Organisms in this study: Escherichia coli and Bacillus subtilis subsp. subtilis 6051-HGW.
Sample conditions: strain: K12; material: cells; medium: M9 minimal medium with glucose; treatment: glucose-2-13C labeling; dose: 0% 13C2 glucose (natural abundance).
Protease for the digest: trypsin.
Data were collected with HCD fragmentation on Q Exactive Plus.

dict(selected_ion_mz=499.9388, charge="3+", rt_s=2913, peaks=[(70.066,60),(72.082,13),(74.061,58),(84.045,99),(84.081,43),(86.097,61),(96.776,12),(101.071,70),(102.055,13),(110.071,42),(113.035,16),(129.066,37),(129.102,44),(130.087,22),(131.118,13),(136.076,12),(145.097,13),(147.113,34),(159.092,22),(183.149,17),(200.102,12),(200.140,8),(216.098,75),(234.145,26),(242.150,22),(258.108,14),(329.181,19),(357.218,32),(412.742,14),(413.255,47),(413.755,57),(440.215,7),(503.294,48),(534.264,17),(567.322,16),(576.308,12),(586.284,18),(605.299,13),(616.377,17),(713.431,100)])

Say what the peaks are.
147.113 → y1
74.061 → y1++
503.294 → y5
616.377 → y6
713.431 → y7
357.218 → y7++
216.098 → b2
329.181 → b3
586.284 → b5
129.102 → y1-H2O
130.087 → y1-NH3
576.308 → y11-H2O++
440.215 → b4-NH3
200.102 → AQ internal
242.150 → LQ internal
258.108 → QE internal
567.322 → PLGNGK internal
70.066 → imm. P
84.045 → imm. E-H2O
84.081 → imm. K-NH3
86.097 → imm. L/I
101.071 → imm. Q
102.055 → imm. E

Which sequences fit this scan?
TNLQEAQPLGNGKK
Confidence: 99%

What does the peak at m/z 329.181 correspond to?
Assignment for m/z 329.181: b3, i.e. the first 3 residues (TNL), charge 1+.